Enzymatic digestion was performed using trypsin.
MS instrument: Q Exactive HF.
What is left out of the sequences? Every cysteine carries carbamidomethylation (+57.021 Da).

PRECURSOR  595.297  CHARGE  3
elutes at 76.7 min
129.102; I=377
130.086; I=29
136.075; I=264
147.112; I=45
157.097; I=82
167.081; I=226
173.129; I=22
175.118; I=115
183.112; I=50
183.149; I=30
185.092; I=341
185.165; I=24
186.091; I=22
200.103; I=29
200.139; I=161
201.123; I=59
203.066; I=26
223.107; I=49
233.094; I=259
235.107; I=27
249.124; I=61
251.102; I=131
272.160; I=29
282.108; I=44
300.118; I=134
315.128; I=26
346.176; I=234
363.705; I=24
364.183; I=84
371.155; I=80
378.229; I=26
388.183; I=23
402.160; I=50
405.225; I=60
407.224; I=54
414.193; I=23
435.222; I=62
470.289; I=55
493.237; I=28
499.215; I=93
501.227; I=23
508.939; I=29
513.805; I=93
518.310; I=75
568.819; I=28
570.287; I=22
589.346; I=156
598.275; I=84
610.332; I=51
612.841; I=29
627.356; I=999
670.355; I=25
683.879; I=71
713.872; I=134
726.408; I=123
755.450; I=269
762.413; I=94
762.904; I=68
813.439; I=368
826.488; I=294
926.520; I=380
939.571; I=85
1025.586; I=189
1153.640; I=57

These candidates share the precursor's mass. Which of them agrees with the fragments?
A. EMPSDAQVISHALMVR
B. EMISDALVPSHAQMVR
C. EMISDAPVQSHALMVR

Select A (EMPSDAQVISHALMVR).

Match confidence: very strong, 99%
Peaks accounted for: 175.118 (y1); 233.094 (a2); 282.108 (int(PSD-H2O)); 300.118 (int(PSD)); 315.128 (int(DAQ)); 363.705 (y6²⁺); 371.155 (int(PSDA)); 402.160 (int(SDAQ)); 405.225 (y3); 407.224 (y7²⁺); 414.193 (int(DAQV)); 499.215 (int(PSDAQ)); 518.310 (y4); 568.819 (y10-NH3²⁺); 589.346 (y5); 598.275 (b11²⁺); 612.841 (y11²⁺); 670.355 (y12²⁺); 713.872 (y13²⁺); 726.408 (y6); 762.413 (y14²⁺); 813.439 (y7); 926.520 (y8); 1025.586 (y9); 1153.640 (y10)